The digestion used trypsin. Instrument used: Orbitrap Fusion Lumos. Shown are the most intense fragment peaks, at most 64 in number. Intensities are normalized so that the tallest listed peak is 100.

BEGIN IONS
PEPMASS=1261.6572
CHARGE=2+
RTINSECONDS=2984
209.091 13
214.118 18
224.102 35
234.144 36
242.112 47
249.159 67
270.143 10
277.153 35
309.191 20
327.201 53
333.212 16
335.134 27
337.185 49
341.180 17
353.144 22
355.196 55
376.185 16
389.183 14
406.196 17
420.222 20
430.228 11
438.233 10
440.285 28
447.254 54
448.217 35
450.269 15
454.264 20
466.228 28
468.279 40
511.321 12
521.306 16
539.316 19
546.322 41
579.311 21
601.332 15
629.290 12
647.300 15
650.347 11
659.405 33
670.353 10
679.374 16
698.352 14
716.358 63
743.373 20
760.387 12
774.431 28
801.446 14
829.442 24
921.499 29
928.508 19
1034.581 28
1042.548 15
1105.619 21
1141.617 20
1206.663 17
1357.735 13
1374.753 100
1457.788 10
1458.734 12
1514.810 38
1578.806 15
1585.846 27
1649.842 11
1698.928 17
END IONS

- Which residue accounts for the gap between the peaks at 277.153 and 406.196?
  The spacing comes out at 129.043. That corresponds to glutamate (E), residue mass 129.043.

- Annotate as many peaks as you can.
  y13	1374.753
a2	249.159
int PGSI	355.196
y4	447.254
int IVN	327.201
int PGS	242.112
y5	546.322
int PGSIL	468.279
y15-CH4SO	1514.810
y2	234.144
b2	277.153
int PGS-H2O	224.102
y6	659.405
y8	921.499
y9	1034.581
y7	774.431
y16-CH4SO	1585.846
y10	1105.619
int PATAL	454.264
int PGSILA	539.316
y17-CH4SO	1698.928
y11	1206.663
b3	406.196
int PATA	341.180
y3	333.212
y13-NH3^2	679.374
int LFD	376.185
y15	1578.806
b6	647.300
int PATALF	601.332
int LAGM[Oxidation]	389.183
y13-NH3	1357.735
b7	760.387
b6-H2O	629.290
y16	1649.842
y4-NH3	430.228
y14-CH4SO	1457.788
int PAT	270.143

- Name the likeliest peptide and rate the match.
  YIEPGSILAGM[Oxidation]PATALFDIVNVSK
Reliability: almost certain, 99%

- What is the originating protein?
  Efflux transporter, RND family, MFP subunit (Fjoh_1267, A5FKH6), residues 179 to 202.

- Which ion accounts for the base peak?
  m/z 1374.753 is assigned as y13, that is, the last 13 residues (PATALFDIVNVSK), charge 1+.

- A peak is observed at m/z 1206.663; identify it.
  For m/z 1206.663, the assignment is y11: the last 11 residues (TALFDIVNVSK), charge 1+.